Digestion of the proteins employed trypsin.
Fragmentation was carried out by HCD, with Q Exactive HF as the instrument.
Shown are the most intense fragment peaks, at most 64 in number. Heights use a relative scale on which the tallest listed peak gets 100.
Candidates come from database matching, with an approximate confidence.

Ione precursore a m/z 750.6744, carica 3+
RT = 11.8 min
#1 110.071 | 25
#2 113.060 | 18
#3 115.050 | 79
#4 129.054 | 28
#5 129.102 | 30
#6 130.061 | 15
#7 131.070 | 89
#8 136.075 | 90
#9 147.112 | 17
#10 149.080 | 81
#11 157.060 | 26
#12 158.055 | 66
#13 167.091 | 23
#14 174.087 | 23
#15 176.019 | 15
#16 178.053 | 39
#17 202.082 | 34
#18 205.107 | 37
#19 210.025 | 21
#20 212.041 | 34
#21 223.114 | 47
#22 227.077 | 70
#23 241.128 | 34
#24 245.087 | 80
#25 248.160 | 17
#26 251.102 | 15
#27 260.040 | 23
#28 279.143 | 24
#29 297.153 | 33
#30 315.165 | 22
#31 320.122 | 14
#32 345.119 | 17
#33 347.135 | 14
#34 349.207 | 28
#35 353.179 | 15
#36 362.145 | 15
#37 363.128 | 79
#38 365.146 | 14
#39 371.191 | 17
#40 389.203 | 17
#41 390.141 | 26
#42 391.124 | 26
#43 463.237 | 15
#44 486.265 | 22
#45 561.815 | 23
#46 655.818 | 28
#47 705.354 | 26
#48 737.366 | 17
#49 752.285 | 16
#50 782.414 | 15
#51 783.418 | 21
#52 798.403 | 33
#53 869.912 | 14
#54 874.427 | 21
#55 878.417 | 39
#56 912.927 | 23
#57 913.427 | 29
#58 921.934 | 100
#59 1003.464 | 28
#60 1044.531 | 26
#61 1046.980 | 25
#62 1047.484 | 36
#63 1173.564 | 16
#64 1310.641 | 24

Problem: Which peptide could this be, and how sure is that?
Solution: (carb)-NSYSC(cam)SVVHEGLHNHHTTK
How sure: 0.90

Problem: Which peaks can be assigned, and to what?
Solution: 110.071 (H immonium) | 129.102 (y1-H2O) | 130.061 (a1) | 136.075 (Y immonium) | 147.112 (y1) | 158.055 (b1) | 227.077 (b2-H2O) | 245.087 (b2) | 248.160 (y2) | 251.102 (internal SY) | 347.135 (internal C(cam)SV) | 349.207 (y3) | 390.141 (b3-H2O) | 391.124 (b3-NH3) | 486.265 (y4) | 655.818 (y11^2+) | 705.354 (y12^2+) | 737.366 (y6) | 798.403 (y14^2+) | 869.912 (y15-NH3^2+) | 874.427 (y7) | 878.417 (y15^2+) | 912.927 (y16-H2O^2+) | 913.427 (y16-NH3^2+) | 921.934 (y16^2+) | 1003.464 (y17^2+) | 1044.531 (y9) | 1046.980 (y18^2+) | 1047.484 (y18^2+ isotope) | 1173.564 (y10) | 1310.641 (y11)

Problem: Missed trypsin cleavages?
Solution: The peptide contains none.

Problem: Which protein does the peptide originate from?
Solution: Immunoglobulin heavy constant gamma 2A (Ighg2a, P01865), residues 303 to 321; it is shared, with other genes numbering 3.

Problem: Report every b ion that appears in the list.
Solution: b1 and b2.